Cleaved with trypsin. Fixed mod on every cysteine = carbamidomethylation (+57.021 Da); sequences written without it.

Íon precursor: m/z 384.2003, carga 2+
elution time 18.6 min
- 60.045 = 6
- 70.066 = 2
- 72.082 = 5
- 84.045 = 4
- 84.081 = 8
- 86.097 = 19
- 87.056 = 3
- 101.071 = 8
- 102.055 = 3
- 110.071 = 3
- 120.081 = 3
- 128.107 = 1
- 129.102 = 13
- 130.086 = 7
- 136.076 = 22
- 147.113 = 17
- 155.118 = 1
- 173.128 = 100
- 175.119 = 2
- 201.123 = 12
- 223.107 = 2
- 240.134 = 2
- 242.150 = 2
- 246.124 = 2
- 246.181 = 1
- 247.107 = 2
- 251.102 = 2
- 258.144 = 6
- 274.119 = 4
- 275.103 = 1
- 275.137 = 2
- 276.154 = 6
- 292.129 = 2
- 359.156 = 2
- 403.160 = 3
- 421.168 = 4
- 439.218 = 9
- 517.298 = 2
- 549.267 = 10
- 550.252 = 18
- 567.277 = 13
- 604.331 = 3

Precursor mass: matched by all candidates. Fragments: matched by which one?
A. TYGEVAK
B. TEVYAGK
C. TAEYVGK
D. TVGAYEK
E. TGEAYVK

Result: D, TVGAYEK. The b and y ion matches total 2 for A, 1 for B, 1 for C, 6 for D and 3 for E.

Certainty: 95%
Fragment ions: Imm-V = 72.082, Imm-E-H2O = 84.045, Imm-K-NH3 = 84.081, Imm-E = 102.055, y1-H2O = 129.102, y1-NH3 = 130.086, Imm-Y = 136.076, y1 = 147.113, a2 = 173.128, b2 = 201.123, b3-H2O = 240.134, b3 = 258.144, y5-H2O^2 = 275.137, y2 = 276.154, int. GAY = 292.129, int. GAYE = 421.168, y3 = 439.218, y5-H2O = 549.267, y5-NH3 = 550.252, y5 = 567.277